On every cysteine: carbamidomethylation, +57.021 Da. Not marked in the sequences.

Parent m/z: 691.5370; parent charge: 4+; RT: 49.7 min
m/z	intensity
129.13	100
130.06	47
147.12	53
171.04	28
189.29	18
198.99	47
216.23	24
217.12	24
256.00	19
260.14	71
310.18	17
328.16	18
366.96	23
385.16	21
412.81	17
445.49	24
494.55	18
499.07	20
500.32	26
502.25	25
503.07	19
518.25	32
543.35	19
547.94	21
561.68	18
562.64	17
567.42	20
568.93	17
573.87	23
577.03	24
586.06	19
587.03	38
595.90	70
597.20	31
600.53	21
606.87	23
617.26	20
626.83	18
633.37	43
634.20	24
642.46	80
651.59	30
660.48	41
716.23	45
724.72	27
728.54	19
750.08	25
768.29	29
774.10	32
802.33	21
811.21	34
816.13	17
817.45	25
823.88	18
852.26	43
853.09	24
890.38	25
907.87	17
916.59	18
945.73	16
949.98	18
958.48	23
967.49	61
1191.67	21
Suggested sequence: ESEGDSKTEGS[+79.9663]EQEGENEKDEEIK (80%) or ESEGDS[+79.9663]KTEGSEQEGENEKDEEIK (10%) or ESEGDSKT[+79.9663]EGSEQEGENEKDEEIK (10%)
The fragments leave the site open.
From protein: RNA polymerase II-associated protein 1 (PAF1, P38351)
Species: Saccharomyces cerevisiae
Explained peaks, assuming the first:
129.13	100	y1-H2O
130.06	47	unknown
147.12	53	y1
171.04	28	unknown
189.29	18	unknown
198.99	47	b2-H2O
216.23	24	unknown
217.12	24	b2
256.00	19	unknown
260.14	71	y2
310.18	17	unknown
328.16	18	b3-H2O
366.96	23	unknown
385.16	21	b4-H2O
412.81	17	unknown
445.49	24	unknown
494.55	18	unknown
499.07	20	unknown
500.32	26	y4-H2O or b5-H2O
502.25	25	unknown
503.07	19	unknown
518.25	32	y4 or b5
543.35	19	unknown
547.94	21	unknown
561.68	18	unknown
562.64	17	unknown
567.42	20	y9²⁺
568.93	17	unknown
573.87	23	unknown
577.03	24	unknown
586.06	19	unknown
587.03	38	unknown
595.90	70	y10²⁺
597.20	31	unknown
600.53	21	unknown
606.87	23	unknown
617.26	20	unknown
626.83	18	unknown
633.37	43	y5
634.20	24	y5 M+1
642.46	80	unknown
651.59	30	unknown
660.48	41	y11²⁺
716.23	45	unknown
724.72	27	y12²⁺
728.54	19	unknown
750.08	25	unknown
768.29	29	unknown
774.10	32	unknown
802.33	21	unknown
811.21	34	unknown
816.13	17	unknown
817.45	25	unknown
823.88	18	unknown
852.26	43	unknown
853.09	24	unknown
890.38	25	y7
907.87	17	unknown
916.59	18	y16-H3PO4²⁺
945.73	16	unknown
949.98	18	unknown
958.48	23	unknown
967.49	61	unknown
1191.67	21	unknown

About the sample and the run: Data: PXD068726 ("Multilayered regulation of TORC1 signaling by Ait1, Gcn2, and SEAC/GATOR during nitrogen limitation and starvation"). The sample material stems from Saccharomyces cerevisiae. Proteins reduced/alkylated (TCEP, iodoacetamide), digested with LysC then trypsin, C18 desalted, phosphopeptides enriched with Ti(IV)-IMAC (flow-through kept for total protein); label-free LC-MS/MS on Orbitrap Fusion Lumos. Digest: trypsin. The instrument was Orbitrap Fusion Lumos. Fragments were measured at unit resolution, so match them within 0.5 m/z.